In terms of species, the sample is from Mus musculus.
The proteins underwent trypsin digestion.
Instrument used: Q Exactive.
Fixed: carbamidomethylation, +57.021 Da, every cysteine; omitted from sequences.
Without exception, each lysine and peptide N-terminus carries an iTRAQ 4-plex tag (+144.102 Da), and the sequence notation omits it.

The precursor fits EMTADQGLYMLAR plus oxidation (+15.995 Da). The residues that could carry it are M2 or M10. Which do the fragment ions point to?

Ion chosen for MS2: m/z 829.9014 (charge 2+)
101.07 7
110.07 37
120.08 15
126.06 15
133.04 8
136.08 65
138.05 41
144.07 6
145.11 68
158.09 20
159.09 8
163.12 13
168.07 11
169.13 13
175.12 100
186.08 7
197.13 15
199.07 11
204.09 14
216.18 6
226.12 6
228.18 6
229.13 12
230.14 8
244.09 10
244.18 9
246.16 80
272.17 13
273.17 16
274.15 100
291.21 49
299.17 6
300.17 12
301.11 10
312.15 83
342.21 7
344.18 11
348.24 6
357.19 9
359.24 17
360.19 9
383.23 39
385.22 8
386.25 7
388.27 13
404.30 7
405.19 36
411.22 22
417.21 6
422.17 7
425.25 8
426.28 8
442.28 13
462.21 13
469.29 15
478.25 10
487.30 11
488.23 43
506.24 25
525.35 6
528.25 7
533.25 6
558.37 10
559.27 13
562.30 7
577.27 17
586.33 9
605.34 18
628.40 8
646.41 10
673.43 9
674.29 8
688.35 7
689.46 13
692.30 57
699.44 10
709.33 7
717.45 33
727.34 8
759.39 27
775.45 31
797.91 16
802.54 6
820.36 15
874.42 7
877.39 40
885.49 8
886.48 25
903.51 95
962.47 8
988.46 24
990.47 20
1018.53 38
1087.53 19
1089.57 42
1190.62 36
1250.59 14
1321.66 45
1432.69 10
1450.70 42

The modification resides on M10; written in full, EMTADQGLYM(+15.99)LAR. Placement on M10 fits b2 at 405.19, b5 at 692.30 and b7 at 877.39; placement on M2 does not.

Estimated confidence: 99%
Fragment assignments:
101.07: Q immonium
136.08: Y immonium
145.11: tag ion
158.09: y1-NH3
175.12: y1
229.13: y2-NH3
246.16: y2
274.15: b1
299.17: int(QGL)
301.11: int(DQG)
342.21: y3-NH3
359.24: y3
405.19: b2
442.28: y4-CH4SO
478.25: a3
488.23: b3-H2O
506.24: b3
533.25: y9-NH3++
559.27: b4-H2O
577.27: b4
605.34: y5-CH4SO
674.29: b5-H2O
692.30: b5
775.45: y7-CH4SO
797.91: prec-CH4SO++
820.36: b6
877.39: b7
903.51: y8-CH4SO
962.47: a8
990.47: b8
1018.53: y9-CH4SO
1089.57: y10-CH4SO
1190.62: y11-CH4SO
1321.66: y12-CH4SO